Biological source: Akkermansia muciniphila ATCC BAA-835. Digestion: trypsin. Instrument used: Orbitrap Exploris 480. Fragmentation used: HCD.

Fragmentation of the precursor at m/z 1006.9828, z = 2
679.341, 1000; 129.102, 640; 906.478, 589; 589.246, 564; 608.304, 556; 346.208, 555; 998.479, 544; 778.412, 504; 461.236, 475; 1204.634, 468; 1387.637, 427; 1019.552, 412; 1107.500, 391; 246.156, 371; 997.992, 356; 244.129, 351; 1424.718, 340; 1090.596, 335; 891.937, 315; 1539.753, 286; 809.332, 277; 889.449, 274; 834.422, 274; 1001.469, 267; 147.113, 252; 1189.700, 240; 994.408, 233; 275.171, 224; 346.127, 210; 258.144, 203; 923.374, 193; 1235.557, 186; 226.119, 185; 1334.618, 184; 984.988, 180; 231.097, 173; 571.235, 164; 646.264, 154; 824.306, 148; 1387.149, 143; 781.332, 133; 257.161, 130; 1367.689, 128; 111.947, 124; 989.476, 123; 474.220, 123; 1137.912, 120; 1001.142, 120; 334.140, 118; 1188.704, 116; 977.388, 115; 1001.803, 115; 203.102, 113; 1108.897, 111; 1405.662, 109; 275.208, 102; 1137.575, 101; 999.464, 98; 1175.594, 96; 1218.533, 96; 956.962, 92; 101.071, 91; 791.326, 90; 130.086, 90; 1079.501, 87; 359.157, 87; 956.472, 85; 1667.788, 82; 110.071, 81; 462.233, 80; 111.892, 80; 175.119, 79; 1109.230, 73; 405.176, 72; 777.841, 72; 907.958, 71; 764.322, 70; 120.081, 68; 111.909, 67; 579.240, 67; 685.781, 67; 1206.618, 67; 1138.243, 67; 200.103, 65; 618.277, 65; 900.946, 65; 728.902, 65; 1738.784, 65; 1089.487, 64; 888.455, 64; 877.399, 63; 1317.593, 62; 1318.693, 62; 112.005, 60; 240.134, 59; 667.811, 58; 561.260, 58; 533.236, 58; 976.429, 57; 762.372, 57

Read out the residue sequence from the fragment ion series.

The precursor has m/z 1006.9828 and charge 2+, which gives a neutral mass of 2011.951 Da.

Reading the y ions from the C-terminus, with water plus a proton (19.018) as the start:
y1 147.113: +128.095 = K
y2 275.171: +128.058 = Q
y3 346.208: +71.037 = A
y4 461.236: +115.028 = D
y5 608.304: +147.068 = F
y6 679.341: +71.037 = A
y7 778.412: +99.071 = V
y8 906.478: +128.066 = Q
y9 1019.552: +113.074 = L/I
y10 1090.596: +71.044 = A
y11 1204.634: +114.038 = N
y12 1367.689: +163.055 = Y
y13 1424.718: +57.029 = G
y14 1539.753: +115.035 = D
Difference between MH+ and the last y ion: 473.21 = unidentified residues

b series, N-terminal residue first, counted from a proton (1.007):
b2 231.097: +230.090 = a gap that may be E + T, or M + V (this step gives no order)
b3 346.127: +115.030 = D
b4 474.220: +128.093 = K
b5 589.246: +115.026 = D
b6 646.264: +57.018 = G
b7 809.332: +163.068 = Y
b8 923.374: +114.042 = N
b9 994.408: +71.034 = A
b10 1107.500: +113.092 = L/I
b11 1235.557: +128.057 = Q
b12 1334.618: +99.061 = V
b13 1405.662: +71.044 = A
b? 1738.784: +333.122 = a gap that may be M(+15.99) + W (this step gives no order)
From: last b ion; to: whole peptide (MH+ - H2O); difference: 256.16 = a gap that may be K + Q (this step gives no order)

Together the steps give [gap 230.090]DKDGYNALQVAFDAQK, with each open stretch written as its mass. Mass does not tell L from I, so L stands for either.

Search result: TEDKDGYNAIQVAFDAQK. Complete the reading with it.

Gap 230.090 -> TE (230.090)
Total: 2011.949 Da calculated, 2011.951 Da from the precursor.

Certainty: very high, 99%
Labelled peaks: Q immonium at 101.07 | F immonium at 120.08 | y1-H2O at 129.10 | y1-NH3 at 130.09 | y1 at 147.11 | internal AQ at 200.10 | a2 at 203.10 | b2 at 231.10 | internal DK at 244.13 | y2-H2O at 257.16 | y2-NH3 at 258.14 | y2 at 275.17 | internal AFD at 334.14 | b3 at 346.13 | y3 at 346.21 | internal DKD at 359.16 | internal AFDA at 405.18 | y4 at 461.24 | internal YNAI at 462.23 | b4 at 474.22 | b5-H2O at 571.24 | b5 at 589.25 | y5 at 608.30 | b11^2 at 618.28 | b6 at 646.26 | b12^2 at 667.81 | y6 at 679.34 | y7 at 778.41 | a7 at 781.33 | b7-H2O at 791.33 | b7 at 809.33 | y15^2 at 834.42 | y8-H2O at 888.46 | y8-NH3 at 889.45 | y16^2 at 891.94 | y8 at 906.48 | b8 at 923.37 | b9-NH3 at 977.39 | b9 at 994.41 | prec-NH3^2 at 998.48 | y9 at 1019.55 | a10 at 1079.50 | b10-H2O at 1089.49 | y10 at 1090.60 | b10 at 1107.50 | y11 at 1204.63 | b11-NH3 at 1218.53 | b11 at 1235.56 | b12-NH3 at 1317.59 | b12 at 1334.62 | y12 at 1367.69 | b13-H2O at 1387.64 | b13 at 1405.66 | y13 at 1424.72 | y14 at 1539.75 | b16 at 1738.78